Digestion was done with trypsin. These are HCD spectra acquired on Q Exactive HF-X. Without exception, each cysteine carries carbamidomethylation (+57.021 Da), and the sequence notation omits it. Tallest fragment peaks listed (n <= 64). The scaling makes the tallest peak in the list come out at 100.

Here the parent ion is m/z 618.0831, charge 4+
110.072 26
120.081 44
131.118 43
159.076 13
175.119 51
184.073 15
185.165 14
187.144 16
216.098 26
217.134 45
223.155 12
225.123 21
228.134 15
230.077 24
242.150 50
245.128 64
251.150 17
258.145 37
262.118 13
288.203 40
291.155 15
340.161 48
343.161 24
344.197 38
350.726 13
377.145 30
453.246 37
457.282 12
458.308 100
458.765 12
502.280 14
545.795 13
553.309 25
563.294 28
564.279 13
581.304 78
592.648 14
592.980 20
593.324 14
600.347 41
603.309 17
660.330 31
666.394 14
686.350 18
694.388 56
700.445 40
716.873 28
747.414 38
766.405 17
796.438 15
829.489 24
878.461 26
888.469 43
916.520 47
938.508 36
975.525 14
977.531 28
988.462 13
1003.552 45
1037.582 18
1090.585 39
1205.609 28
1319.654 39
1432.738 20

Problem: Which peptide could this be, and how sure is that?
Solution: LQTTHIPFVLNDSSSEK[+114.0429]GILR (confident, 99%)

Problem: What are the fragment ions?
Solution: 175.119 y1, 288.203 y2, 458.308 y4, 700.445 y5, 350.726 y5^2+, 829.489 y6, 916.520 y7, 458.765 y7^2+, 1003.552 y8, 502.280 y8^2+, 1090.585 y9, 545.795 y9^2+, 1205.609 y10, 603.309 y10^2+, 1319.654 y11, 660.330 y11^2+, 1432.738 y12, 716.873 y12^2+, 766.405 y13^2+, 888.469 y15^2+, 592.648 y15^3+, 242.150 b2, 581.304 b5, 291.155 b5^2+, 694.388 b6, 938.508 b8, 1037.582 b9, 225.123 b2-NH3, 563.294 b5-H2O, 564.279 b5-NH3, 553.309 a5, 666.394 a6, 217.134 PF-CO internal, 223.155 HI-CO internal, 228.134 LN internal, 230.077 ND internal, 245.128 PF internal, 251.150 HI internal, 340.161 TTH internal, 343.161 LND internal, 344.197 PFV internal, 453.246 TTHI internal, 457.282 IPFV internal, 686.350 PFVLND internal, 110.072 H immonium, 120.081 F immonium, 592.980 y15^3+ M+1

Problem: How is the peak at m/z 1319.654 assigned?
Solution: m/z 1319.654, ion y11, the last 11 residues (NDSSSEKGILR), charge 1+.

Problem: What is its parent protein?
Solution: Transcriptional regulator (paiB, A0A0F7SVT5), residues 40 to 60.

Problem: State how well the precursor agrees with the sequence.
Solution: Using the theoretical m/z of 618.0829, one obtains an error of +0.4 ppm.

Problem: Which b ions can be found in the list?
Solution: b2, b5, b6, b8 and b9.